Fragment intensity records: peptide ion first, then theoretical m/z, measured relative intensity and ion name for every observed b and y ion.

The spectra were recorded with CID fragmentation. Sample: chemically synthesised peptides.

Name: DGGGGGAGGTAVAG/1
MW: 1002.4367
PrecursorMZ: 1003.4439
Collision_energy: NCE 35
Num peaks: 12
532.2725 46 y_7
586.2216 15 b_9
603.3097 15 y_8
660.3311 31 y_9
687.2693 61 b_10
717.3526 31 y_10
758.3064 200 b_11
774.3741 31 y_11
831.3955 61 y_12
857.3748 999 b_12
888.4170 15 y_13
928.4119 922 b_13

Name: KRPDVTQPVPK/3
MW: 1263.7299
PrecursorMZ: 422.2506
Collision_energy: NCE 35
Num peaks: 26
147.1128 30 y_1
220.6470 150 y_4²⁺
244.1656 519 y_2
249.1452 80 b_4²⁺
284.6763 50 y_5²⁺
285.2033 30 b_2
298.6794 60 b_5²⁺
335.2001 150 y_6²⁺
343.2340 20 y_3
349.2032 170 b_6²⁺
382.2561 40 b_3
384.7343 30 y_7²⁺
413.2325 500 b_7²⁺
440.2867 999 y_4
442.2478 40 y_8²⁺
461.7589 20 b_8²⁺
490.7742 100 y_9²⁺
497.2831 140 b_4
511.2931 300 b_9²⁺
559.8195 60 b_10²⁺
568.3453 220 y_5
596.3515 60 b_5
669.3930 100 y_6
697.3992 40 b_6
768.4614 60 y_7
825.4577 30 b_7

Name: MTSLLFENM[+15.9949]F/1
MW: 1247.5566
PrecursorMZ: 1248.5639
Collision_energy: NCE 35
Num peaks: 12
427.1646 102 y_3
546.2956 112 b_5
556.2072 336 y_4
693.3640 214 b_6
703.2756 846 y_5
816.3597 500 y_6
822.4066 316 b_7
929.4437 316 y_7
936.4495 489 b_8
1016.4758 428 y_8
1083.4850 999 b_9
1117.5234 61 y_9

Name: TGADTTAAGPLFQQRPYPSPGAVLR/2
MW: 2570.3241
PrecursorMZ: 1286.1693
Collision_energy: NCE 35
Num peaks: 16
612.3828 30 y_6
796.4676 40 y_8
913.5072 30 y_16²⁺
942.0179 40 y_17²⁺
977.5365 30 y_18²⁺
1013.0551 30 y_19²⁺
1056.5836 150 y_10
1057.5187 80 b_21²⁺
1063.5789 50 y_20²⁺
1093.0372 30 b_22²⁺
1114.1028 999 y_21²⁺
1171.6162 40 y_22²⁺
1207.1348 10 y_23²⁺
1235.6455 20 y_24²⁺
1515.7550 40 b_15
1775.8711 20 b_17

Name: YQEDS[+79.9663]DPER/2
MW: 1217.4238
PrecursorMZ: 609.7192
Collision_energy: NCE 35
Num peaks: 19
175.1190 40 y_1
292.1292 719 b_2
304.1616 30 y_2
342.1234 30 y_5²⁺
399.6369 20 y_6²⁺
401.2143 799 y_3
421.1718 300 b_3
464.1582 60 y_7²⁺
516.2413 999 y_4
528.1875 260 y_8²⁺
536.1987 230 b_4
683.2396 250 y_5
703.1971 60 b_5
798.2665 210 y_6
818.2240 350 b_6
915.2768 20 b_7
927.3091 370 y_7
1044.3193 90 b_8
1055.3677 30 y_8